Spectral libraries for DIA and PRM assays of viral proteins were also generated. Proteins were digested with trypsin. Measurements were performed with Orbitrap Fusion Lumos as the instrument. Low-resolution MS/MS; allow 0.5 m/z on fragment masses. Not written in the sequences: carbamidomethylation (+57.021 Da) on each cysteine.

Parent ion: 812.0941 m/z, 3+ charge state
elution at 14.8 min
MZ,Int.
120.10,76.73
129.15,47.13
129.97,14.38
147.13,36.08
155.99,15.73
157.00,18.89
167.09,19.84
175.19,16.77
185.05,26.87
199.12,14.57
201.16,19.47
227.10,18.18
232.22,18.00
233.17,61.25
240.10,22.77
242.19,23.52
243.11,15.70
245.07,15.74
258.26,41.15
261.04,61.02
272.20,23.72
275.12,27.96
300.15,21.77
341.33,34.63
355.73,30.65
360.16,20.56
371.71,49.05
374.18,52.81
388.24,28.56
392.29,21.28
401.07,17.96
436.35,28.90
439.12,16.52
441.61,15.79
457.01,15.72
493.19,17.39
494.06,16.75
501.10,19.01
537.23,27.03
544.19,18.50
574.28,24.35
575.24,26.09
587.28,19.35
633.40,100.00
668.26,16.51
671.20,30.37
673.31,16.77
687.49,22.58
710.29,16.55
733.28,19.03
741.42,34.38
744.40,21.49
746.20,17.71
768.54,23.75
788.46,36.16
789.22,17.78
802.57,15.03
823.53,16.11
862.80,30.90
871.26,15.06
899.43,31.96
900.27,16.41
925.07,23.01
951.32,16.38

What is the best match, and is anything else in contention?
IPEKDGQMLSPSSLYTIWLQK
Estimated confidence: very high

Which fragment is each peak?
147.13 (y1) | 275.12 (y2) | 388.24 (y3) | 574.28 (y4) | 687.49 (y5) | 788.46 (y6) | 768.54 (y13(2+)) | 899.43 (b8) | 129.15 (y1-18) | 633.40 (b12-18(2+)) | 900.27 (b8+i)

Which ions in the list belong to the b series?
b8.

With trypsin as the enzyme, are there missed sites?
Total missed: 1 (after K4).

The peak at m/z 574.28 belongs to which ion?
The signal at m/z 574.28 corresponds to y4, namely the last 4 residues (WLQK), charge 1+.

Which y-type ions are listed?
y1, y2, y3, y4, y5, y6 and y13.